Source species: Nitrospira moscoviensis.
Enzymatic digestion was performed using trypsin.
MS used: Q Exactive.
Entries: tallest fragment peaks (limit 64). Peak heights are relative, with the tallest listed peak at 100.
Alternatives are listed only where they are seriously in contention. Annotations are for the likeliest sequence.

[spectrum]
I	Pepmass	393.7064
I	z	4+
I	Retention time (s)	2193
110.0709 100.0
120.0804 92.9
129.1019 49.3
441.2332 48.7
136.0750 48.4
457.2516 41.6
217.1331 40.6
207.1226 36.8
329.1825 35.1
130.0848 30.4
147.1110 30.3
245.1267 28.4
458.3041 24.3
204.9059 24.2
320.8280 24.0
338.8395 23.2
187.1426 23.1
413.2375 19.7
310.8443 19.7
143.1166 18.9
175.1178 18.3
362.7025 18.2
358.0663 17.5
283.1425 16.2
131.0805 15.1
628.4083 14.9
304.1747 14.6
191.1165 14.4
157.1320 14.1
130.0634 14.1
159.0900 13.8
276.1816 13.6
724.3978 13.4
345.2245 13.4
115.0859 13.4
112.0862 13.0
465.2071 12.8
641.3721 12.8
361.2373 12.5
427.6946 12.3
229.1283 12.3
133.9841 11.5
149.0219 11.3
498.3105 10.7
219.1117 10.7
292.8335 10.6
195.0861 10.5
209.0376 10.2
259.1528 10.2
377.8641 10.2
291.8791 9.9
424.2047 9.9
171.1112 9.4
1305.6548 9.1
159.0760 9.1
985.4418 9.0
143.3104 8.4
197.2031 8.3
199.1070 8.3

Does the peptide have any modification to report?
No, there is none to report.

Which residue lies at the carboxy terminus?
K, lysine.

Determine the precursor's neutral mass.
Neutral mass = 4 × (m/z − 1.00728) = 1570.796 Da.

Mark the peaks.
147.1110: y1, 498.3105: y4, 724.3978: y6, 362.7025: y6^2+, 377.8641: y9^3+, 304.1747: b2, 441.2332: b3, 229.1283: b5^3+, 129.1019: y1-H2O, 130.0848: y1-NH3, 424.2047: b3-NH3, 276.1816: a2, 413.2375: a3, 465.2071: internal PEHT, 110.0709: H immonium, 112.0862: R-NH3 immonium, 120.0804: F immonium, 136.0750: Y immonium

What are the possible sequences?
#1 RFHPFYPEHTLK [high, 99%]

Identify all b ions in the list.
b2, b3 and b5.

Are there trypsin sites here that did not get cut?
1, on the C-terminal side of R1.

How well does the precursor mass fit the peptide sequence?
The error is -5.1 ppm, given a calculated m/z of 393.7084.

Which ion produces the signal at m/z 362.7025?
Peak at m/z 362.7025, assigned y6^2+: the last 6 residues (PEHTLK), charge 2+.